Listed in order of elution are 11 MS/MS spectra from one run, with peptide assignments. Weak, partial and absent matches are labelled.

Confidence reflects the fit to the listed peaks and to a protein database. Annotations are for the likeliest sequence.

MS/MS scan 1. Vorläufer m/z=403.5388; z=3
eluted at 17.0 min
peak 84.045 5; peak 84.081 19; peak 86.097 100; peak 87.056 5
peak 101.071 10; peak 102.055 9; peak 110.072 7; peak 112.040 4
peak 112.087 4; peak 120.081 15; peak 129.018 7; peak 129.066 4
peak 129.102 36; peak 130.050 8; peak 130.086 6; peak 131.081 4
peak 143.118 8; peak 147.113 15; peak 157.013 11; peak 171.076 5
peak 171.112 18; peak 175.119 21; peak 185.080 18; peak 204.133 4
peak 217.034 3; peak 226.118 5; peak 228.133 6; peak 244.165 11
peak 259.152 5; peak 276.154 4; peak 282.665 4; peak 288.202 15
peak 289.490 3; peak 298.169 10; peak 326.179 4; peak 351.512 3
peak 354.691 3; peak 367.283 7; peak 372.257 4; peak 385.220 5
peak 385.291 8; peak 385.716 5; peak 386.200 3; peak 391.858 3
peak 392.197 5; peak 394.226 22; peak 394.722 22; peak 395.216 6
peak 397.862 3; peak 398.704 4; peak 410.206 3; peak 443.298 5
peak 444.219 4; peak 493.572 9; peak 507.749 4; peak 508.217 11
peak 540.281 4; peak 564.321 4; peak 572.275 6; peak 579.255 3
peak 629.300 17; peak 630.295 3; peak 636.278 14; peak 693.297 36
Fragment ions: 147.113 y1+; 564.321 y5+; 282.665 y5++; 326.179 y6++; 354.691 y7++; 540.281 y10++; 130.050 b1+; 129.102 y1-H2O+; 130.086 y1-NH3+; 410.206 y8-H2O++; 102.055 a1+; 397.862 precursor-NH3+++; 84.045 immonium E-H2O; 84.081 immonium K-NH3; 87.056 immonium N; 112.087 immonium R-NH3; 120.081 immonium F
Proposed peptides:
  (+42.01)-SNKEGSGGFRK: 0.90
PTMs: acetylation on the N-terminus
From protein: Translin-associated protein X (TSNAX, Q99598)
Location: 2-12
Protein's organism: Homo sapiens

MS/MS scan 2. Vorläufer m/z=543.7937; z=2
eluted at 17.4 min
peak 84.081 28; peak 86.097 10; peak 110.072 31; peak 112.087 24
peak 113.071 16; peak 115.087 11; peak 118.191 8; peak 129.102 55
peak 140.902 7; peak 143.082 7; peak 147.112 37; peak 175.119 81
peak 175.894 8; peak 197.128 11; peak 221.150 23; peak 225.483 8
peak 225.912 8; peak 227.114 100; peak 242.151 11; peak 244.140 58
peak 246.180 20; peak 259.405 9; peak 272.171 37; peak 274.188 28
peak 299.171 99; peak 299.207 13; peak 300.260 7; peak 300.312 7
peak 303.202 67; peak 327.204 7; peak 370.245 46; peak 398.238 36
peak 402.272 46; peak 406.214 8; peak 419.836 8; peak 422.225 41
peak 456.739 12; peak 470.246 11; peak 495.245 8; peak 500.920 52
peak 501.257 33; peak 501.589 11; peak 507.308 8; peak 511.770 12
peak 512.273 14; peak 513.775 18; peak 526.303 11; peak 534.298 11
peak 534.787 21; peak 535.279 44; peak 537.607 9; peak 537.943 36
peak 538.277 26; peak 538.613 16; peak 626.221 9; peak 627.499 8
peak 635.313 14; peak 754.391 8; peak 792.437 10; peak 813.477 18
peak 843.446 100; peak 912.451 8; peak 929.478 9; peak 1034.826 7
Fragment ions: 175.119 y1+; 470.246 y4+; 843.446 y7+; 422.225 y7++; 244.140 b2+; 406.214 b7++; 456.739 b8++; 227.114 b2-NH3+; 534.787 precursor-H2O++; 535.279 precursor-NH3++; 86.097 immonium L/I; 110.072 immonium H; 112.087 immonium R-NH3
Proposed peptides:
  SRPYLHGTR: 0.95
PTMs: none
From protein: LIM domain-containing protein 1 (LIMD1, Q9UGP4)
Location: 134-142
Protein's organism: Homo sapiens

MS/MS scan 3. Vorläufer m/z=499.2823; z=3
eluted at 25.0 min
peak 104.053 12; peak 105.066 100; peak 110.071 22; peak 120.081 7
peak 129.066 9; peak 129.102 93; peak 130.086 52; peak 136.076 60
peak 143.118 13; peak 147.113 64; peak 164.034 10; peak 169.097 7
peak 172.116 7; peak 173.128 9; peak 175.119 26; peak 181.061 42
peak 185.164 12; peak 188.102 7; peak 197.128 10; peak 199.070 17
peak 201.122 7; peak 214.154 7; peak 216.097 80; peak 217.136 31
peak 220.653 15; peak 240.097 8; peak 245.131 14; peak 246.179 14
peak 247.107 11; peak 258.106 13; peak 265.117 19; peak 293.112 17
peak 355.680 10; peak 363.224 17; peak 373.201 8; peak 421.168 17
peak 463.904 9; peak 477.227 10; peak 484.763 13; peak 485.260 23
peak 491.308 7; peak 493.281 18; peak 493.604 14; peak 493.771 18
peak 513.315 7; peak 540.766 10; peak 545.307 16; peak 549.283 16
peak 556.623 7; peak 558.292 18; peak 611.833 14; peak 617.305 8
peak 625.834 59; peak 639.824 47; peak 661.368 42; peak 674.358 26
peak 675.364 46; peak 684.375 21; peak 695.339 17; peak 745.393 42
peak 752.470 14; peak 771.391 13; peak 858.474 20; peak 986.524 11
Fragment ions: 147.113 y1+; 246.179 y2+; 363.224 y6++; 513.315 b5+; 771.391 b7+; 625.834 b11++; 675.364 b12++; 129.102 y1-H2O+; 130.086 y1-NH3+; 611.833 y11-H2O++; 661.368 y12-H2O++; 120.081 b2-NH3++; 493.281 precursor-H2O+++; 493.604 precursor-NH3+++; 110.071 immonium H
Proposed peptides:
  RVSAVEEVRSHVK: 0.90
PTMs: none
From protein: ADP-ribosylation factor-binding protein GGA2 (GGA2, Q9UJY4)
Location: 231-243
Protein's organism: Homo sapiens

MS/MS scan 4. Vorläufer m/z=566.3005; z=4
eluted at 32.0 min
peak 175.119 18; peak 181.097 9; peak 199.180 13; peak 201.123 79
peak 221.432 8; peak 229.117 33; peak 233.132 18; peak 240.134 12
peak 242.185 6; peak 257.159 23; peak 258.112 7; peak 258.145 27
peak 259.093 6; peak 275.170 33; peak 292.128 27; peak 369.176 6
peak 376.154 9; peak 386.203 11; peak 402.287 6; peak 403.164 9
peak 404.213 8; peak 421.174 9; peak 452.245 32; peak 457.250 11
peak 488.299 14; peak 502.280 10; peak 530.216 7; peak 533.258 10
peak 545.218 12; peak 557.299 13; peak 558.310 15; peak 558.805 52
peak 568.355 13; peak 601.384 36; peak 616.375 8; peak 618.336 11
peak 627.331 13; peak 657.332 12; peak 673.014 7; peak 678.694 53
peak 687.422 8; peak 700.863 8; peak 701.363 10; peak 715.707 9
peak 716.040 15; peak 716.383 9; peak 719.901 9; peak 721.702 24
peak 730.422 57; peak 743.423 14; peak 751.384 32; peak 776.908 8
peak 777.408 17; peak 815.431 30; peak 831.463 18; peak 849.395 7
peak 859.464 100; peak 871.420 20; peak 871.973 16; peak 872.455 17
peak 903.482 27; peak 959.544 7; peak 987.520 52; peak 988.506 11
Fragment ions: 743.423 y6+; 627.331 y11++; 700.863 y12++; 751.384 y13++; 815.431 y14++; 871.973 y15++; 678.694 y17+++; 721.702 y18+++; 229.117 b2+; 201.123 a2+; 292.128 internal-FSG; 421.174 internal-EYQ; 701.363 y12++ iso1
Proposed peptides:
  VEYQIKTFSGQTHGFVHRK: 0.90
PTMs: none
From protein: Carboxymethylenebutenolidase homolog (CMBL, Q96DG6)
Location: 200-218
Protein's organism: Homo sapiens

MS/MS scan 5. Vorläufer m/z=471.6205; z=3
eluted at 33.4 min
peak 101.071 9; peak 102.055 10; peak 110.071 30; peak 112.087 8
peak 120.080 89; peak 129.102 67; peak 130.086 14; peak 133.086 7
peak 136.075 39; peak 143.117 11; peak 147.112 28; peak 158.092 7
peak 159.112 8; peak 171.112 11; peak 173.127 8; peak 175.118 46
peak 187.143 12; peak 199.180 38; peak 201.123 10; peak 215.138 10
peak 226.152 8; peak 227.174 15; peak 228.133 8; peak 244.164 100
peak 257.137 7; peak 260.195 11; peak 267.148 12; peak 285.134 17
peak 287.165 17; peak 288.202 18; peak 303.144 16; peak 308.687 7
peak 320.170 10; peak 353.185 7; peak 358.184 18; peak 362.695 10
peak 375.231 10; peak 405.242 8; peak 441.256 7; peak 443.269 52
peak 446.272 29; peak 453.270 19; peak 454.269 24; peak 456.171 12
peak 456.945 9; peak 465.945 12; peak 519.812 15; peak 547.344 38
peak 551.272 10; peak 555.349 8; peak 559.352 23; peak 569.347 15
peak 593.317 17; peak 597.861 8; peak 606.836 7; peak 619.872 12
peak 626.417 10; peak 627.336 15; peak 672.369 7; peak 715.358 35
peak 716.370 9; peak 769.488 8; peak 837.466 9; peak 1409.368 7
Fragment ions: 175.118 y1+; 375.231 y3+; 446.272 y4+; 559.352 y5+; 769.488 y7+; 547.344 y10++; 320.170 b2+; 287.165 b4++; 519.812 b9++; 569.347 b10++; 619.872 b11++; 158.092 y1-NH3+; 303.144 b2-NH3+; 627.336 b5-NH3+; 362.695 b6-NH3++; 837.466 b7-NH3+; 465.945 precursor-NH3+++; 112.087 immonium R-NH3; 136.075 immonium Y
Proposed peptides:
  YRPRAPIIAVTR: 0.99
PTMs: none
From protein: Pyruvate kinase PKM (PKM, P14618)
Location: 444-455
Protein's organism: Homo sapiens

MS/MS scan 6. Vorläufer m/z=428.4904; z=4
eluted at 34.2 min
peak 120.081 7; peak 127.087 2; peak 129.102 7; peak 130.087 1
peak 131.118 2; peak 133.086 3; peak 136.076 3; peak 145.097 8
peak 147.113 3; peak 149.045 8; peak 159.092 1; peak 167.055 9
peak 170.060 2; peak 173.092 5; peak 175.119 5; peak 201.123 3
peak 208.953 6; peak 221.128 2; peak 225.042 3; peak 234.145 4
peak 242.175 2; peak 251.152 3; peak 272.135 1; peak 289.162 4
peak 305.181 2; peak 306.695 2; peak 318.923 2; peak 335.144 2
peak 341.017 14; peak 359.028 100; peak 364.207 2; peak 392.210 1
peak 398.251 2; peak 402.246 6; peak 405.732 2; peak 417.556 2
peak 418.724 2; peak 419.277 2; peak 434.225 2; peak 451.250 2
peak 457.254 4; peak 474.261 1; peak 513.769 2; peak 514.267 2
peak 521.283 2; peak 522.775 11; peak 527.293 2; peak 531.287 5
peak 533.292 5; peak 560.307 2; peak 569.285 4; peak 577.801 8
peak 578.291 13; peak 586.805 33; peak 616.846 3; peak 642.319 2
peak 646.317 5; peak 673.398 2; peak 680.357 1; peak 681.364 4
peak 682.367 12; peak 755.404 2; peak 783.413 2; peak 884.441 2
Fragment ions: 175.119 y1+; 673.398 y5+; 405.732 y6++; 474.261 y7++; 616.846 y10++; 457.254 y11+++; 533.292 y13+++; 451.250 b8++; 201.123 a2+
Proposed peptides:
  LDIHTLAHHLKQER: 0.90
PTMs: none
From protein: GTPase-activating protein and VPS9 domain-containing protein 1 (GAPVD1, Q14C86)
Location: 4-17
Protein's organism: Homo sapiens
Probably co-isolated: LQRLEDELNR (3+, m/z 429.23): 289.162 y2+; 398.251 b3+; 402.246 y3+; 531.287 y4+; 646.317 y5+; 755.404 b6+; 884.441 b7+

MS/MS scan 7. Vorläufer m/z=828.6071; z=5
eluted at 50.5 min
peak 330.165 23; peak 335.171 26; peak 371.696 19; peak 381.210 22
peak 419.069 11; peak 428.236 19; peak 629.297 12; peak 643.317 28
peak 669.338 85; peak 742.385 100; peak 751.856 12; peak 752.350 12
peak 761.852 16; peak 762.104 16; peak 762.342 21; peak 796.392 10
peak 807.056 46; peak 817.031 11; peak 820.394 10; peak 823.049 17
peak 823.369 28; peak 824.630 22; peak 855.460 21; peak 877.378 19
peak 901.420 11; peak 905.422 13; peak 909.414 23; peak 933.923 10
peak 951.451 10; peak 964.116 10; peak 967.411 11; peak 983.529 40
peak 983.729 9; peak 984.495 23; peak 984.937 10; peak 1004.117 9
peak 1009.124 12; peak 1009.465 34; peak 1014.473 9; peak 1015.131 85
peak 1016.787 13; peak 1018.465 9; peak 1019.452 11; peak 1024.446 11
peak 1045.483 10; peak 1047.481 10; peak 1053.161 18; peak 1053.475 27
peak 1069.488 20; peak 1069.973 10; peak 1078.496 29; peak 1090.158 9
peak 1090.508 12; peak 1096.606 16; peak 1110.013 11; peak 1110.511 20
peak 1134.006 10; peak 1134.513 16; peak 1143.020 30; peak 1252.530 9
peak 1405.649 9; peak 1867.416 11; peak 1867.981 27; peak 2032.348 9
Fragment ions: 1252.530 y11+; 1018.465 y18++; 909.414 y24+++; 1015.131 y27+++; 643.317 b5+; 742.385 b6+; 371.696 b6++; 855.460 b7+; 428.236 b7++; 983.529 b8+; 1096.606 b9+; 1009.465 y18-H2O++; 1110.013 y20-NH3++; 1110.511 y20-NH3++ iso1
Proposed peptides:
  HYQTLVIQLPGYPQHQTVTTTEITHHGTCQDVNHNK: 0.60
  something unlisted: 0.40

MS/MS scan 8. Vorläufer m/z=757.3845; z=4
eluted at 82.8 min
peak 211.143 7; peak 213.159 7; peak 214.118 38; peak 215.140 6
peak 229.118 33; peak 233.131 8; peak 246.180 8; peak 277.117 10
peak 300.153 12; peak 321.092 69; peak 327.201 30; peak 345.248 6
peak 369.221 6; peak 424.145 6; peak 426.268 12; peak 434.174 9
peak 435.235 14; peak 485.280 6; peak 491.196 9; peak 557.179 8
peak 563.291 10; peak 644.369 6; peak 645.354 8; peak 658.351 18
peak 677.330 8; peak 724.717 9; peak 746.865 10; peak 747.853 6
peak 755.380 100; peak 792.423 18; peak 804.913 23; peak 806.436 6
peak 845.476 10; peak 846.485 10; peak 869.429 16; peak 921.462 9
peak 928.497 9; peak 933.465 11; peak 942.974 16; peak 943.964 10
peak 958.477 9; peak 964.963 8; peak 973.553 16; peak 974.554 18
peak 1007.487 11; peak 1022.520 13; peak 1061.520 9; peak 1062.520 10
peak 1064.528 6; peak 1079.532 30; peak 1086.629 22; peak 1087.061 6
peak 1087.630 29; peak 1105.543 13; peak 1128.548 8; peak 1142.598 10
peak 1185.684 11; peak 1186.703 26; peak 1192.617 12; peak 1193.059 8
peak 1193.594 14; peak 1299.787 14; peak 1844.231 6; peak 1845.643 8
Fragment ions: 435.235 y3+; 563.291 y5+; 677.330 y6+; 755.380 y13++; 804.913 y14++; 869.429 y15++; 942.974 y16++; 1007.487 y17++; 1128.548 y19++; 1193.059 y20++; 933.465 y24+++; 229.118 b2+; 300.153 b3+; 1142.598 b10+; 746.865 y13-NH3++; 1064.528 b18-H2O++
Proposed peptides:
  VEALTKEELEFEVPFRDLGFNGAPYR: 0.90
PTMs: none
From protein: FACT complex subunit SPT16 (SUPT16H, Q9Y5B9)
Location: 787-812
Protein's organism: Homo sapiens

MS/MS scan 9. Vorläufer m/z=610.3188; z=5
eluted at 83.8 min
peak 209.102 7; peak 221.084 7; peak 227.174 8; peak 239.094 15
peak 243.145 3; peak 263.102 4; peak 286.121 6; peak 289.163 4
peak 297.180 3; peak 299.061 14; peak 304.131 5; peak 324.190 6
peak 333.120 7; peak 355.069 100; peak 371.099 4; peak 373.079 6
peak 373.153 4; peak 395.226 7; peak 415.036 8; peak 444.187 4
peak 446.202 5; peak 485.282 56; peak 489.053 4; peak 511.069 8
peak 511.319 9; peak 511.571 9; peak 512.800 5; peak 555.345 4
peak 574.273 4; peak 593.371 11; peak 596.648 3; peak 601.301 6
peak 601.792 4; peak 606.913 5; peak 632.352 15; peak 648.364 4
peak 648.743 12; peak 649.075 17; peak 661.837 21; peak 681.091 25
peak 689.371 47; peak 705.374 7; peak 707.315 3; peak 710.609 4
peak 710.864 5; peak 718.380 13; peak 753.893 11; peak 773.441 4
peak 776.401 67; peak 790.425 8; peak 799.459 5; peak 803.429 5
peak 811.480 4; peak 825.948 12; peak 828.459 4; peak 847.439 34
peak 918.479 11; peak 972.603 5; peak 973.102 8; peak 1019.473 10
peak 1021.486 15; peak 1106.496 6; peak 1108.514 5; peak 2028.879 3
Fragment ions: 297.180 y4++; 705.374 y12++; 790.425 y14++; 825.948 y15++; 596.648 y16+++; 209.102 b2+; 574.273 b10++; 847.439 y7-NH3+; 606.913 precursor-NH3^5
Proposed peptides:
  AHTSAHQWDLLHAGLDAFLVVGDVYRR: 0.90
PTMs: none
From protein: Phenylalanine--tRNA ligase, mitochondrial (FARS2, O95363)
Location: 154-180
Protein's organism: Homo sapiens

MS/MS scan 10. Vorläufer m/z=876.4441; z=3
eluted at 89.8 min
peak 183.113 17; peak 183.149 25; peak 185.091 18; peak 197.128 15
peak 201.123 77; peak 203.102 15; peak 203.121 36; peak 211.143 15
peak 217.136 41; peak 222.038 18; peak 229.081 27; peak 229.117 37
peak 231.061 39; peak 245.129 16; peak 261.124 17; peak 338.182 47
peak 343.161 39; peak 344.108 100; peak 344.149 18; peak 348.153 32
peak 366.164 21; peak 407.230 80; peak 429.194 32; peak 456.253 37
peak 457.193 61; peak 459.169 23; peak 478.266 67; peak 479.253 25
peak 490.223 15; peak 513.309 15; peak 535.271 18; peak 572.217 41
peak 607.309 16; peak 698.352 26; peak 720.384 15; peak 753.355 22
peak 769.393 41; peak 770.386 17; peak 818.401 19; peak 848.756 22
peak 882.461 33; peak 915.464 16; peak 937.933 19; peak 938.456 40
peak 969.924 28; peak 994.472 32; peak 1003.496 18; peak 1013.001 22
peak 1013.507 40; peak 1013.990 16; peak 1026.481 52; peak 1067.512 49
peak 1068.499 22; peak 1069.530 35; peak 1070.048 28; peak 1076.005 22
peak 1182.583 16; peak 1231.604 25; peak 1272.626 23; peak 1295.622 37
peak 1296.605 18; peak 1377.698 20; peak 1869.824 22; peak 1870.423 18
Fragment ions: 456.253 y4+; 698.352 y6+; 769.393 y7+; 1013.507 y9+; 1013.001 y18++; 1069.530 y19++; 229.117 b2+; 343.161 b3+; 490.223 b4+; 882.461 y16-NH3++; 1013.990 b18-NH3++; 201.123 a2+
Proposed peptides:
  DLNFLEDNPSLKDIMLANQPSPR: 0.90
PTMs: none
From protein: Serine/threonine-protein kinase SIK2 (SIK2, Q9H0K1)
Location: 525-547
Protein's organism: Homo sapiens

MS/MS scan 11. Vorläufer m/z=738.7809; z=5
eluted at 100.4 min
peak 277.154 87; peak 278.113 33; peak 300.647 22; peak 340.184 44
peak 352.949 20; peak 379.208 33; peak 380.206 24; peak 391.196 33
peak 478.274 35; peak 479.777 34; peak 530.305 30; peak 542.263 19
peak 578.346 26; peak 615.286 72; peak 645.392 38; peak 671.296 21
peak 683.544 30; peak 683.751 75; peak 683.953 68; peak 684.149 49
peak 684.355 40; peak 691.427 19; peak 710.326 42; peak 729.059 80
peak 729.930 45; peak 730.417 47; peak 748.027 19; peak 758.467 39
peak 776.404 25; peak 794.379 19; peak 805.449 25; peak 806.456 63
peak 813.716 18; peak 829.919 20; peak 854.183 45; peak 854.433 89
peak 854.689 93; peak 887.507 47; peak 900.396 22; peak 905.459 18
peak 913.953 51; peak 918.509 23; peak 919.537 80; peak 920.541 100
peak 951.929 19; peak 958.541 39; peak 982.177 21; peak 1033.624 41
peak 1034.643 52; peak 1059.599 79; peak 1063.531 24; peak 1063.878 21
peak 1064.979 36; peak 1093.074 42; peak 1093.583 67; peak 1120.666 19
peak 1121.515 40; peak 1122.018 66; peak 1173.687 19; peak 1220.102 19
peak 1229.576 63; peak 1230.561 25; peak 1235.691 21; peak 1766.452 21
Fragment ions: 645.392 y5+; 758.467 y6+; 887.507 y7+; 958.541 y8+; 479.777 y8++; 1059.599 y9+; 530.305 y9++; 1093.074 y19++; 729.059 y19+++; 683.544 y30^5; 277.154 b2+; 918.509 y16-H2O++; 1064.979 b19-NH3++; 340.184 internal-LPE; 542.263 internal-PELMA; 683.751 y30^5 iso1; 683.953 y30^5 iso2; 684.149 y30^5 iso3; 1093.583 y19++ iso1
Proposed peptides:
  YLPELMAEKDSLDPSFTHAMQLLTAEIEKIQK: 0.60
  something unlisted: 0.40

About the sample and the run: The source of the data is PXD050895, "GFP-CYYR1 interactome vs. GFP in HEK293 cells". Organism of origin: Homo sapiens. Conditions of this sample: strain: HEK293; material: cell lysate; extract: GFP-Trap affinity pull-down. Protein cleavage by trypsin. Instrument and fragmentation method: Q Exactive HF-X, HCD.